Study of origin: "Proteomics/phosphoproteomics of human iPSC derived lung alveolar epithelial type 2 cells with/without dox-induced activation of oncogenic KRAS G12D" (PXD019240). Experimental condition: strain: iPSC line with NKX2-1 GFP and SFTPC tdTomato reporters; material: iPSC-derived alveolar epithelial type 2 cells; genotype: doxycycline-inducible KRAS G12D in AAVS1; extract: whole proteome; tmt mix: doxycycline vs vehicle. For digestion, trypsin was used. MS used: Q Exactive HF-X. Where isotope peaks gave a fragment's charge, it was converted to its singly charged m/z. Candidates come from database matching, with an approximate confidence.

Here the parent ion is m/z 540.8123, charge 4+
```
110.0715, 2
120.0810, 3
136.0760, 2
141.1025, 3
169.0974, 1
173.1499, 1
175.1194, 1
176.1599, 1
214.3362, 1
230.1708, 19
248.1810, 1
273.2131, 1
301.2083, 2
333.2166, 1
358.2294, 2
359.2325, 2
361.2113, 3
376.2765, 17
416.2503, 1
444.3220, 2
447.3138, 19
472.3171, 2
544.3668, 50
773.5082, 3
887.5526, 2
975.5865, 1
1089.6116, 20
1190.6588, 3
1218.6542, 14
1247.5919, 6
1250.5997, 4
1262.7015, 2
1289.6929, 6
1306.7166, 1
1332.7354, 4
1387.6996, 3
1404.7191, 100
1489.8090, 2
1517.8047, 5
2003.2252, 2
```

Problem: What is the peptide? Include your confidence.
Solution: (tmt)-WK(tmt)NSDEADLVPAK(tmt)
Match probability: 99%

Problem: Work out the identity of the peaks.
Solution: 376.2765 y1 +K(tmt) | 447.3138 y2 +A | 544.3668 y3 +P | 416.2503 b1 +(tmt)-W | 773.5082 b2 +K(tmt) | 887.5526 b3 +N | 1089.6116 b5 +SD | 1218.6542 b6 +E | 1289.6929 b7 +A | 1404.7191 b8 +D | 1517.8047 b9 +L | 1190.6588 a6 | 1489.8090 a9 | 141.1025 int PA-CO | 169.0974 int PA | 230.1708 whole tag